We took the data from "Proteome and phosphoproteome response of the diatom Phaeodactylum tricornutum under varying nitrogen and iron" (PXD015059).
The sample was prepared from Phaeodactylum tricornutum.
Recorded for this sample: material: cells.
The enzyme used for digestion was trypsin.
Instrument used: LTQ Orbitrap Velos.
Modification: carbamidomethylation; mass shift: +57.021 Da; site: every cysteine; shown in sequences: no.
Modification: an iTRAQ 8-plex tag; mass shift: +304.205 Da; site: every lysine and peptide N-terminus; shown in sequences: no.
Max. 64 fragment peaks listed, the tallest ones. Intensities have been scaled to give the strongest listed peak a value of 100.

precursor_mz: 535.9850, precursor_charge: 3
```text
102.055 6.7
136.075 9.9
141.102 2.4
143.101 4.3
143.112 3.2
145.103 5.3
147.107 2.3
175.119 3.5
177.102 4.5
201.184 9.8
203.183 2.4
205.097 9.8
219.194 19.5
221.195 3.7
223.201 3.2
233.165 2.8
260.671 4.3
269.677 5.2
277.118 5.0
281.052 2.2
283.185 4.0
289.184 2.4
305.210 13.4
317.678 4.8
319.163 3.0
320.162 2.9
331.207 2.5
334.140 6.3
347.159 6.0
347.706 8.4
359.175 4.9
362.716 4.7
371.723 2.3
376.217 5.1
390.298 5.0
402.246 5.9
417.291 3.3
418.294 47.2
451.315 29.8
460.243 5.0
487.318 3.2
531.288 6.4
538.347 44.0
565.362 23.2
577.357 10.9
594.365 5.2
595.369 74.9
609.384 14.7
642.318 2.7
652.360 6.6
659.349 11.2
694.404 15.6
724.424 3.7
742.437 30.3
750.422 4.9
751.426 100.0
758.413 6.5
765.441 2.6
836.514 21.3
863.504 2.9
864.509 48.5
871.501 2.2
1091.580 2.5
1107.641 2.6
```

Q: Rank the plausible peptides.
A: LFEGLFGSK
Est. probability: 0.99

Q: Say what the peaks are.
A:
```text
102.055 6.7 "immonium E"
136.075 9.9 "none"
141.102 2.4 "none"
143.101 4.3 "none"
143.112 3.2 "none"
145.103 5.3 "none"
147.107 2.3 "none"
175.119 3.5 "none"
177.102 4.5 "int. FG-CO"
201.184 9.8 "none"
203.183 2.4 "none"
205.097 9.8 "int. FG"
219.194 19.5 "none"
221.195 3.7 "none"
223.201 3.2 "none"
233.165 2.8 "none"
260.671 4.3 "y2-H2O^2+"
269.677 5.2 "y2^2+"
277.118 5.0 "int. FE"
281.052 2.2 "none"
283.185 4.0 "none"
289.184 2.4 "y3-H2O^2+"
305.210 13.4 "whole tag"
317.678 4.8 "none"
319.163 3.0 "none"
320.162 2.9 "none"
331.207 2.5 "none"
334.140 6.3 "int. FEG"
347.159 6.0 "none"
347.706 8.4 "none"
359.175 4.9 "none"
362.716 4.7 "y4-H2O^2+"
371.723 2.3 "y4^2+"
376.217 5.1 "none"
390.298 5.0 "a1"
402.246 5.9 "none"
417.291 3.3 "none"
418.294 47.2 "b1"
451.315 29.8 "y1"
460.243 5.0 "none"
487.318 3.2 "none"
531.288 6.4 "none"
538.347 44.0 "y2"
565.362 23.2 "b2"
577.357 10.9 "y3-H2O"
594.365 5.2 "none"
595.369 74.9 "y3"
609.384 14.7 "none"
642.318 2.7 "none"
652.360 6.6 "none"
659.349 11.2 "none"
694.404 15.6 "b3"
724.424 3.7 "y4-H2O"
742.437 30.3 "y4"
750.422 4.9 "none"
751.426 100.0 "b4"
758.413 6.5 "none"
765.441 2.6 "none"
836.514 21.3 "a5"
863.504 2.9 "none"
864.509 48.5 "b5"
871.501 2.2 "none"
1091.580 2.5 "none"
1107.641 2.6 "none"
```

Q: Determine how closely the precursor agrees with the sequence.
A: The computed m/z is 535.9869; the error is therefore -3.5 ppm.

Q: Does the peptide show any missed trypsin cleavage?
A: Zero.

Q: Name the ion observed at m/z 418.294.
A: What appears at m/z 418.294 is b1, namely the first residue (L), charge 1+.